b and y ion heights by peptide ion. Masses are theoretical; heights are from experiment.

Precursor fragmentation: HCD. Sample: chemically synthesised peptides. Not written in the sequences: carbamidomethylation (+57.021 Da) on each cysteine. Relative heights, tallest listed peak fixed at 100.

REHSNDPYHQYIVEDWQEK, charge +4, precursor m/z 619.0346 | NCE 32
147.113   10 y_1
212.109   13 b_3^2+
247.109   2 b_6^3+
255.625   10 b_4^2+
276.155   13 y_2
286.151   6 b_2
312.646   13 b_5^2+
370.160   62 b_6^2+
379.500   11 b_9^3+
404.214   13 y_3
418.686   10 b_7^2+
422.187   100 b_10^3+
423.210   23 b_3
476.541   38 b_11^3+
500.218   6 b_8^2+
510.242   3 b_4
514.236   2 b_12^3+
547.259   3 b_13^3+
568.747   47 b_9^2+
590.293   37 y_4
624.285   13 b_5
632.776   89 b_10^2+
705.320   41 y_5
714.308   83 b_11^2+
737.852   5 y_11^2+
739.312   53 b_6
770.850   32 b_12^2+
819.383   2 y_12^2+
820.384   12 b_13^2+
834.363   63 y_6
836.365   7 b_7
867.910   7 y_13^2+
884.906   5 b_14^2+
925.423   3 y_14^2+
933.431   59 y_7
942.419   11 b_15^2+
999.428   32 b_8
1046.515   19 y_8
1136.487   5 b_9
1209.579   13 y_9
1337.637   3 y_10

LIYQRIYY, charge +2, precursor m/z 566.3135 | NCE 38
182.081   10 y_1
227.175   11 b_2
337.703   1 b_5^2+
345.145   5 y_2
614.330   9 y_4
674.398   16 b_5
742.388   30 y_5
787.482   3 b_6
905.452   100 y_6
950.546   1 b_7
1018.536   14 y_7

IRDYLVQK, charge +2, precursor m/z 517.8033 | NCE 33
147.113   38 y_1
244.166   8 y_4^2+
270.192   4 b_2
275.171   14 y_2
331.187   2 b_5^2+
374.240   7 y_3
380.721   1 b_6^2+
385.219   10 b_3
487.324   1 y_4
548.283   25 b_4
650.387   2 y_5
661.367   90 b_5
760.435   100 b_6
765.414   3 y_6
888.494   34 b_7

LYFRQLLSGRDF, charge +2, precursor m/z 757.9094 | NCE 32
166.086   34 y_1
277.155   25 b_2
281.113   10 y_2
580.324   23 b_4
581.268   17 y_5
617.856   26 b_10^2+
619.836   14 y_10^2+
675.370   100 b_11^2+
694.352   21 y_6
807.436   15 y_7
821.467   19 b_6
934.551   31 b_7
935.495   32 y_8

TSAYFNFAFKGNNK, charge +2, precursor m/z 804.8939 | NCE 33
147.113   14 y_1
189.087   38 b_2
260.124   91 b_3
261.156   19 y_2
375.199   5 y_3
423.187   29 b_4
432.220   81 y_4
520.270   9 y_9^2+
560.315   69 y_5
570.256   10 b_5
593.804   21 y_10^2+
675.336   19 y_11^2+
707.383   64 y_6
710.854   19 y_12^2+
754.370   9 y_13^2+
778.421   81 y_7
831.367   9 b_7
925.489   66 y_8
1039.532   100 y_9
1186.600   91 y_10
1349.664   24 y_11
1420.701   3 y_12

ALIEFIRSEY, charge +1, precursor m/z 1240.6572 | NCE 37
182.081   5 y_1
185.128   89 b_2
298.213   88 b_3
427.255   100 b_4
554.257   23 y_4
574.324   50 b_5
667.341   12 y_5
687.408   7 b_6
814.409   54 y_6
843.509   39 b_7
930.541   8 b_8
943.452   8 y_7
1056.536   5 y_8
1059.583   17 b_9

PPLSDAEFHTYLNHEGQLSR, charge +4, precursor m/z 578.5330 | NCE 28
175.119   17 y_1
375.235   4 y_3
413.712   17 y_7^2+
485.576   9 y_12^3+
497.735   30 b_9^2+
510.256   17 b_5
534.599   17 y_13^3+
541.591   9 b_14^3+
548.259   17 b_10^2+
560.315   100 y_5
581.293   4 b_6
584.606   30 b_15^3+
601.292   17 y_15^3+
608.807   26 y_10^2+
646.299   9 b_17^3+
659.331   65 y_11^2+
668.645   9 y_17^3+
686.333   9 b_12^2+
689.358   48 y_6
706.340   9 y_18^3+
710.336   30 b_7
727.860   17 y_12^2+
738.691   43 y_19^3+
743.354   35 b_13^2+
857.404   26 b_8
940.460   9 y_8
1002.464   17 y_17^2+

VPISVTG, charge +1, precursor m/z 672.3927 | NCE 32
177.087   26 y_2
197.128   87 b_2
276.155   3 y_3
310.213   39 b_3
363.187   7 y_4
397.245   100 b_4
496.313   30 b_5
573.324   46 y_6
597.361   17 b_6

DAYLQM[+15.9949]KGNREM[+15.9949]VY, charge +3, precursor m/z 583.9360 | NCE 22
182.081   58 y_1
187.071   34 b_2
281.150   8 y_2
350.135   31 b_3
462.218   2 b_8^2+
463.219   8 b_4
506.748   3 y_8^2+
580.265   11 y_9^2+
591.277   2 b_5
597.290   2 b_10^2+
644.295   40 y_10^2+
661.812   3 b_11^2+
700.837   81 y_11^2+
713.329   1 y_5
735.329   29 b_12^2+
782.368   100 y_12^2+
784.863   75 b_13^2+
817.887   2 y_13^2+
884.393   2 y_7

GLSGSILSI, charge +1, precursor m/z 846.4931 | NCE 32
132.102   7 y_1
171.113   30 b_2
219.134   42 y_2
258.145   57 b_3
315.166   30 b_4
332.218   15 y_3
402.198   100 b_5
515.282   65 b_6
628.366   17 b_7
715.398   10 b_8

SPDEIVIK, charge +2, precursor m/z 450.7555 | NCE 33
147.113   39 y_1
185.092   21 b_2
260.197   28 y_2
300.119   6 b_3
358.713   6 y_6^2+
359.265   17 y_3
407.239   100 y_7^2+
429.162   10 b_4
472.349   8 y_4
542.246   13 b_5
601.392   17 y_5
641.314   3 b_6
716.419   78 y_6
813.472   13 y_7

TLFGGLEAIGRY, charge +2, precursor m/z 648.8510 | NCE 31
215.139   68 b_2
338.182   4 y_2
362.207   6 b_3
395.204   30 y_3
419.229   2 b_4
476.250   5 b_5
508.288   20 y_4
541.785   12 y_10^2+
579.325   41 y_5
589.334   2 b_6
708.367   50 y_6
789.414   2 b_8
821.452   15 y_7
878.473   28 y_8
935.495   88 y_9
1082.563   100 y_10
1195.647   2 y_11

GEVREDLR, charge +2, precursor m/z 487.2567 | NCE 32
175.119   12 y_1
187.071   6 b_2
288.203   100 y_2
394.225   25 y_6^2+
403.230   2 y_3
442.241   3 b_4
532.273   4 y_4
571.283   2 b_5
686.310   84 b_6
799.394   4 b_7

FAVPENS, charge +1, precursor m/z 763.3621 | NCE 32
219.113   18 b_2
220.093   19 y_2
318.181   2 b_3
349.135   6 y_3
446.188   100 y_4
545.257   7 y_5